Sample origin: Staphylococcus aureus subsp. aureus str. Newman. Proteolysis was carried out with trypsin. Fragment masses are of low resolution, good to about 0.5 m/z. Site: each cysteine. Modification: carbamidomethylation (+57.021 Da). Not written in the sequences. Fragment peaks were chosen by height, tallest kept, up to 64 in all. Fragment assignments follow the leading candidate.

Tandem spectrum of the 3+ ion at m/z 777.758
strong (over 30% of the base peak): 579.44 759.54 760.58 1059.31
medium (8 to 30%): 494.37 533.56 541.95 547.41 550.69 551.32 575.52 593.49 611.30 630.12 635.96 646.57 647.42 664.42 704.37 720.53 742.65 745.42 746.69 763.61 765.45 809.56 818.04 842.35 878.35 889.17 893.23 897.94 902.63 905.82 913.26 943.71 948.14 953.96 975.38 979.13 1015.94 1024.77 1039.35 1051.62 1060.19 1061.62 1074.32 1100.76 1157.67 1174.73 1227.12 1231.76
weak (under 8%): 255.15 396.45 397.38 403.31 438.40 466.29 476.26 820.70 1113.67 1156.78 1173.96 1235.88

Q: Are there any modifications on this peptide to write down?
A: Yes, the peptide bears a heavy SILAC label on R22.

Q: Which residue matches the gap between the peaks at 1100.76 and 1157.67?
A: The observed gap, 56.91, agrees with the residue mass of glycine (G), 57.02.

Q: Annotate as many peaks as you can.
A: 397.38 = y3; 438.40 = y7^2; 1100.76 = y9; 1157.67 = y10; 635.96 = y11^2; 646.57 = b6; 1061.62 = b11; 1174.73 = b12; 1231.76 = b13; 1024.77 = b20^2; 1156.78 = b12-H2O; 902.63 = b18-H2O^2; 1074.32 = y20^2 or b21^2

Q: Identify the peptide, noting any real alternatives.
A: LAFISNSTGGILGPQDSYLLVR[Label:13C(6)15N(4)]
Confidence in the match: 0.99
Runners-up: none in contention